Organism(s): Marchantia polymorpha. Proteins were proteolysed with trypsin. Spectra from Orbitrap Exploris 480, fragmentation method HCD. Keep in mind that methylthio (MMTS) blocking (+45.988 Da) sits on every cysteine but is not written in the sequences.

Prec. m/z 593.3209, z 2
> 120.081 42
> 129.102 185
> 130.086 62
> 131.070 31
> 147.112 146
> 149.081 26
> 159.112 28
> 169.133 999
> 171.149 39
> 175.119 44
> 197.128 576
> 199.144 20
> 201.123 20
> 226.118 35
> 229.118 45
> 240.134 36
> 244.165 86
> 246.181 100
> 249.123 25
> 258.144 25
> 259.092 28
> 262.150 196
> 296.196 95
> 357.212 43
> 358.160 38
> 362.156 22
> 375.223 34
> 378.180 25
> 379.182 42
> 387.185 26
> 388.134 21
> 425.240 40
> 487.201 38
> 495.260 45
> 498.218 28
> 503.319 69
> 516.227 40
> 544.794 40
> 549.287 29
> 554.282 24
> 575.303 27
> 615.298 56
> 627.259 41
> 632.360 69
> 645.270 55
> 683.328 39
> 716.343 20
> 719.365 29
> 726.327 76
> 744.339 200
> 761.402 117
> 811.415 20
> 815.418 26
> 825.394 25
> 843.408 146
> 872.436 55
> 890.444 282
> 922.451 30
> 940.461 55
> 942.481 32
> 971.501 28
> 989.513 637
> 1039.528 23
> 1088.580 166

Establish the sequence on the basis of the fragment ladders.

The precursor sits at m/z 593.3209 with charge 2+, so the neutral mass is 1184.627 Da.

For the y series, read from the C-terminus and start from water plus a proton (19.018):
y1 147.112: +128.094 = K
y2 246.181: +99.069 = V
y3 375.223: +129.042 = E
y4 503.319: +128.096 = K
y5 632.360: +129.041 = E
y6 761.402: +129.042 = E
y7 890.444: +129.042 = E
y8 989.513: +99.069 = V
y9 1088.580: +99.067 = V
From: last y ion; to: whole peptide (MH+); difference: 97.05 = P

b ladder (N-terminus first), start = proton (1.007):
b2 197.128: +196.121 = tentatively P + V, order unknown
b3 296.196: +99.068 = V
b4 425.240: +129.044 = E
b5 554.282: +129.042 = E
b6 683.328: +129.046 = E
b7 811.415: +128.087 = K
b8 940.461: +129.046 = E
b9 1039.528: +99.067 = V
From the last b ion to the whole peptide (MH+, less water): 128.10 = K

The spectrum is assigned to PVVEEEKEVK, calculated mass 1184.629 Da.

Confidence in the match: confident
Fragment ions:
y1-H2O	129.10
y1-NH3	130.09
y1	147.11
a2	169.13
int VV-CO	171.15
b2	197.13
int VV	199.14
int VE-CO	201.12
int VE	229.12
int EK-H2O	240.13
y2	246.18
int EK	258.14
int EE	259.09
b3	296.20
y3-H2O	357.21
int VEE	358.16
y3	375.22
int EEK	387.19
int EEE	388.13
b4	425.24
int VEEE	487.20
y8²⁺	495.26
y4	503.32
int EEEK	516.23
y9²⁺	544.79
b5	554.28
y5	632.36
b6	683.33
y6	761.40
b7	811.42
y7-H2O	872.44
y7	890.44
b8-H2O	922.45
b8	940.46
y8-H2O	971.50
y8	989.51
b9	1039.53
y9	1088.58